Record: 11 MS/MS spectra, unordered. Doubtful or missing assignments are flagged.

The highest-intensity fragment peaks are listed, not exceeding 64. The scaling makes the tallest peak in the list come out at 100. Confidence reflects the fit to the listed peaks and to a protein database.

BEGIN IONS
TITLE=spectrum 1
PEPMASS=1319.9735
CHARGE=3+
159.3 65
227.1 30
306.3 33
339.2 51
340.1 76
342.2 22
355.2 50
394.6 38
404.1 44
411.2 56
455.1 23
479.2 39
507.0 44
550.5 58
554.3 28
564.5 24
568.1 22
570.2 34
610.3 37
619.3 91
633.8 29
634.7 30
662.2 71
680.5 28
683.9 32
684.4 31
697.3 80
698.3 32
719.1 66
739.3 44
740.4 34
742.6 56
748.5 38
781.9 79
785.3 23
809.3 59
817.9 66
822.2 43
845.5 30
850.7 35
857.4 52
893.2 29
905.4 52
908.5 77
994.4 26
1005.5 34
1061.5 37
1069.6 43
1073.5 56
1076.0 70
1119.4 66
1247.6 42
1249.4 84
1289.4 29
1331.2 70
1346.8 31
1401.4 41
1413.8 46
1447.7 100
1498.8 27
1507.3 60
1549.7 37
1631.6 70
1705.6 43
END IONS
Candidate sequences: unknown

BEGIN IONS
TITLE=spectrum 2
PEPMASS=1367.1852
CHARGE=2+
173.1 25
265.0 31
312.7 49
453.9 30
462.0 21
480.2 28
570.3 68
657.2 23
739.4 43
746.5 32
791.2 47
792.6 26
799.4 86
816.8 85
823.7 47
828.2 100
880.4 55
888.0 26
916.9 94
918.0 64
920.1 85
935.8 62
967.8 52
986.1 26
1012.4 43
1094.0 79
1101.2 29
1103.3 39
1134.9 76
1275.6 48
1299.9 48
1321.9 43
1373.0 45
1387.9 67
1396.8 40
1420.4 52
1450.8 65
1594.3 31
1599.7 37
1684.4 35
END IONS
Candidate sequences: no peptide assigned

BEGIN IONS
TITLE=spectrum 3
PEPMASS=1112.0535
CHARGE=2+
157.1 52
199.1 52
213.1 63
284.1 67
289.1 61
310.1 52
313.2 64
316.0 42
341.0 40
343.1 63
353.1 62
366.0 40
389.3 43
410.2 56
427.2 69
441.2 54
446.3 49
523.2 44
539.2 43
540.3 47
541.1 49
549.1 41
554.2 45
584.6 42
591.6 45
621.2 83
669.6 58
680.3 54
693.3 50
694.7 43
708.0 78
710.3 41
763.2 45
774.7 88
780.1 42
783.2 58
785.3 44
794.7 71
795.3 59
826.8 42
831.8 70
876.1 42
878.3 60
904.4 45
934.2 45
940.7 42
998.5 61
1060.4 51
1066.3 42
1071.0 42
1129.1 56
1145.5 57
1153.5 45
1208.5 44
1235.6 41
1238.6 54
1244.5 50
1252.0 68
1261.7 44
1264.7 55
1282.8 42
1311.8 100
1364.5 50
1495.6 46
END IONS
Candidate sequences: unknown

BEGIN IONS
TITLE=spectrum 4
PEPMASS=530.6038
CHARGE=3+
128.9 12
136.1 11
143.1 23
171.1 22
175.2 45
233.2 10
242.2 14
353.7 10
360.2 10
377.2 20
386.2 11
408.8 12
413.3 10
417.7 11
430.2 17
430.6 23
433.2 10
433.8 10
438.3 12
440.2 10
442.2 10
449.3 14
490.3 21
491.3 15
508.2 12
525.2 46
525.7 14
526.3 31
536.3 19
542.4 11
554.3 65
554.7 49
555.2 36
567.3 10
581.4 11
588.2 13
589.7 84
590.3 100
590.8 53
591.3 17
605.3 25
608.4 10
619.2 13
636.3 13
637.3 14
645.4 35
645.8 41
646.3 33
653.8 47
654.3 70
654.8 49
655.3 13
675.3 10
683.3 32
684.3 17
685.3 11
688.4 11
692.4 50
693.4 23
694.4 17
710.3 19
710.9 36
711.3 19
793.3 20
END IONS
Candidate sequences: no peptide assigned

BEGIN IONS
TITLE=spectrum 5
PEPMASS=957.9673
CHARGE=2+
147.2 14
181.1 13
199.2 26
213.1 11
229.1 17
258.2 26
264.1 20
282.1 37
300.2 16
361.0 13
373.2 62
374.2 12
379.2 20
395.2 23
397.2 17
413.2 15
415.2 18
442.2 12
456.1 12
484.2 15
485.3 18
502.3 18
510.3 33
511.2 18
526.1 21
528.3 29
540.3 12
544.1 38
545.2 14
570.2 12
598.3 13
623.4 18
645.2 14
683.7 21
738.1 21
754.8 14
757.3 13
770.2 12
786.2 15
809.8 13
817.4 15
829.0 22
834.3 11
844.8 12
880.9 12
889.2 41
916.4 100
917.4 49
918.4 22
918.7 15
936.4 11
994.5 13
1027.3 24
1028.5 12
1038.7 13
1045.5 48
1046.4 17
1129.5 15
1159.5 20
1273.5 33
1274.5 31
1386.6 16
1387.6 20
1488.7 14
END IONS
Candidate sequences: no peptide assigned

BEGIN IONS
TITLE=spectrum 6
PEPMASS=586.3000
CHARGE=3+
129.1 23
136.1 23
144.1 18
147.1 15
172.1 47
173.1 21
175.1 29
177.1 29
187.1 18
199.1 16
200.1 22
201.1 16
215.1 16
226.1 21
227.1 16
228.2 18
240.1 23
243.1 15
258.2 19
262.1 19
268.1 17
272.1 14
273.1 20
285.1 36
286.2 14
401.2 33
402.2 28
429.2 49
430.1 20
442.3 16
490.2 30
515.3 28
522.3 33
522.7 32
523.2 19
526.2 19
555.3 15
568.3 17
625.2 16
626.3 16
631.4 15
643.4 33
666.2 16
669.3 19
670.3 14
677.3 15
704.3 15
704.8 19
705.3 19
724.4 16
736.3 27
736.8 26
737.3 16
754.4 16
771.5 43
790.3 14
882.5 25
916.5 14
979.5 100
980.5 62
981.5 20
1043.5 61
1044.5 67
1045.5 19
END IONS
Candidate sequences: none found

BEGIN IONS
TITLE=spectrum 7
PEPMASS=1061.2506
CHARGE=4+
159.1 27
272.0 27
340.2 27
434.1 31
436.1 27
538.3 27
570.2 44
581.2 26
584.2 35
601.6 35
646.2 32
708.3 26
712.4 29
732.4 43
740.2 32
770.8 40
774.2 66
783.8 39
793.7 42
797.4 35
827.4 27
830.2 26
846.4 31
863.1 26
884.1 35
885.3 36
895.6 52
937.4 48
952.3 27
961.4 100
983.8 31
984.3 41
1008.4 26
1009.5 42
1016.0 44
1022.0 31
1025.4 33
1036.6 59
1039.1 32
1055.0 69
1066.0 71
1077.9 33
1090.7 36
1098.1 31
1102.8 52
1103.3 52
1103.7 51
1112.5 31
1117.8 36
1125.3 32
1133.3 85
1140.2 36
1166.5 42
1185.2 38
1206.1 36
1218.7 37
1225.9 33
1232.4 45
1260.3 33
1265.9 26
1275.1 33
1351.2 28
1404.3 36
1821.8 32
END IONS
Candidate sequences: no peptide assigned

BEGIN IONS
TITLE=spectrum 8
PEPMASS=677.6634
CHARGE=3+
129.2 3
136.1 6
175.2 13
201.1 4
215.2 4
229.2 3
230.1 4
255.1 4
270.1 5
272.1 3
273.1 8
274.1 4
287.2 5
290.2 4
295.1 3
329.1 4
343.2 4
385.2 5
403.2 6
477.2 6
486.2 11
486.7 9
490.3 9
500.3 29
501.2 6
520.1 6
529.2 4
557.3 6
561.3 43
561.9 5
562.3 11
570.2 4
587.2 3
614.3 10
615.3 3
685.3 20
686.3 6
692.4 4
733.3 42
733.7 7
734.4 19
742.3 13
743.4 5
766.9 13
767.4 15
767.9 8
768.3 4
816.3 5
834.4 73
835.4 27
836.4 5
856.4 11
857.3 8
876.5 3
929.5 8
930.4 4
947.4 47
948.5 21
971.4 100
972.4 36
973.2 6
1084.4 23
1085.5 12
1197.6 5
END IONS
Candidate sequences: no reliable match

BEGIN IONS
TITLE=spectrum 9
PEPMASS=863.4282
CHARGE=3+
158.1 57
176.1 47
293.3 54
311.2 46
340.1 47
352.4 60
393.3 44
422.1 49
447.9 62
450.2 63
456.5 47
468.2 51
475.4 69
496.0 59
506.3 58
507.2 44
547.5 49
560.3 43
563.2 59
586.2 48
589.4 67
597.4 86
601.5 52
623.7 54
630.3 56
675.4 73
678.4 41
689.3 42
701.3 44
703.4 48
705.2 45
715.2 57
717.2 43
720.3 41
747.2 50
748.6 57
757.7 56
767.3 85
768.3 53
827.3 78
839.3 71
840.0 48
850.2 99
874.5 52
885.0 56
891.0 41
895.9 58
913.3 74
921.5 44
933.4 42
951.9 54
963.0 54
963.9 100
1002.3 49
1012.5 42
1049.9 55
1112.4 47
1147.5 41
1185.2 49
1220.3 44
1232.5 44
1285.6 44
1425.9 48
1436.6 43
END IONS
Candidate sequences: not identified

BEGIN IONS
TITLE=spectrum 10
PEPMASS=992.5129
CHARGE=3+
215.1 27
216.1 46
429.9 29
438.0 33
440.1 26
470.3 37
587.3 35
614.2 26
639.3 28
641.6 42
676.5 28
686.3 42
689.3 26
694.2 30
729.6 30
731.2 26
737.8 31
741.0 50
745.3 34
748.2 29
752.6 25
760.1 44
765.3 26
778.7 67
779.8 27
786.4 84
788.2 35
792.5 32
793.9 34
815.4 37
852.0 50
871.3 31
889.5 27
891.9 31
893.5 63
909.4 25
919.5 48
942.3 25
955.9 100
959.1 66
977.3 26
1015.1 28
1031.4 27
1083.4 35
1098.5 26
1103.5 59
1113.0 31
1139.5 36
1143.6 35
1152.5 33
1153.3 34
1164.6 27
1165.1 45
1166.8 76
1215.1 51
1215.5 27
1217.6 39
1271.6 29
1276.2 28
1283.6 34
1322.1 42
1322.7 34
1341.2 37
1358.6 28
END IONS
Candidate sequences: none found

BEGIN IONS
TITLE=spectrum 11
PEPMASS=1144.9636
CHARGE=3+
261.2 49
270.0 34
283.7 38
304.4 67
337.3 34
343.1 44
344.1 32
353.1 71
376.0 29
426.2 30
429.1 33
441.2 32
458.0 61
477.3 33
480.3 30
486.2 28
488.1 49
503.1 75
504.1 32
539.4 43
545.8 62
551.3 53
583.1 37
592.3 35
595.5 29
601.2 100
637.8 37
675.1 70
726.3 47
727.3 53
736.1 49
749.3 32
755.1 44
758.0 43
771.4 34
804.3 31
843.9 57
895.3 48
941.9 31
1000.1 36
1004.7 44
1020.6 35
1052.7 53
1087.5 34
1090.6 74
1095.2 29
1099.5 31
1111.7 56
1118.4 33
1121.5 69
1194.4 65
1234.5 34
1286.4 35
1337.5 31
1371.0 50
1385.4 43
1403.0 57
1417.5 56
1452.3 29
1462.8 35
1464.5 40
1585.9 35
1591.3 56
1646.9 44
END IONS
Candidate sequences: no reliable match

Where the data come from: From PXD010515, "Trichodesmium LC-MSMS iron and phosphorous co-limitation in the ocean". Biological source: Trichodesmium erythraeum IMS101. Sample details: strain: IMS101. The sample was digested using trypsin. Measurements were performed with Orbitrap Fusion as the instrument. Fragment tolerance: 0.5 m/z.